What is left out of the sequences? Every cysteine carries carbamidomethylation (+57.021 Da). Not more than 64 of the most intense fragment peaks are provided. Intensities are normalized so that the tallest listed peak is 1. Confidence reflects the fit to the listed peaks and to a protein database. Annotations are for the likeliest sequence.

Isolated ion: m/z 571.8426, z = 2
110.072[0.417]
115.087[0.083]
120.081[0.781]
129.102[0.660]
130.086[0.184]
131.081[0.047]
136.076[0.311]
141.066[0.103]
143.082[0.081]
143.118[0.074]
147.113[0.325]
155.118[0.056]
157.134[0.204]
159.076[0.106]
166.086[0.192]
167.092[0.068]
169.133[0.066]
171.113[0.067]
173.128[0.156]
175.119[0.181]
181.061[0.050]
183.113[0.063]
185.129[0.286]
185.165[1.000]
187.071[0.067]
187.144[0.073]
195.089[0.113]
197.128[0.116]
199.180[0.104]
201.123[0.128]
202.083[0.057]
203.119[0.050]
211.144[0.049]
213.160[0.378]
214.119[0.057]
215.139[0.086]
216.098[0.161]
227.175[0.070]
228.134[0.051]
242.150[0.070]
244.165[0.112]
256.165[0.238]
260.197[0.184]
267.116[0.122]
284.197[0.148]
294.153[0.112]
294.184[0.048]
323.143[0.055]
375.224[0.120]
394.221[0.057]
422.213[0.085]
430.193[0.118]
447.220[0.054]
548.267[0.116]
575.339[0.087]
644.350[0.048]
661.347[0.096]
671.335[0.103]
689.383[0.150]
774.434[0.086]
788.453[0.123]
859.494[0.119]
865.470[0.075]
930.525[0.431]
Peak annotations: y1-18 (129.102); y1-17 (130.086); y1 (147.113); a2 (185.165); b2 (213.160); internal AAV (242.150); internal IAA (256.165); y2 (260.197); b3 (284.197); y3 (375.224); internal NSLD (430.193); y5 (575.339); y6 (689.383); y7 (788.453); y8 (859.494); b9-18 (865.470); y9 (930.525)
Hits:
1) VIAAVNSLDLK | high, 99%
Modified residues: none; Chemical formula: C51H91N13O16; Calculated monoisotopic mass: 1141.6707 Da; Error: -0.0 ppm; Share of listed intensity explained: 44%; Bond coverage: 8 of 10; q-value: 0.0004

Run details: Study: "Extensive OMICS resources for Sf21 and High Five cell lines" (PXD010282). Species listed for the study: Spodoptera frugiperda and Trichoplusia ni. Conditions of this sample: strain: Sf21; material: cells; extract: tryptic peptides, high pH reversed-phase prefractionated; method: MaxQuant Andromeda peak list, HCD FTMS. Protease for the digest: trypsin. Note that fragments of known charge are reported as if singly charged.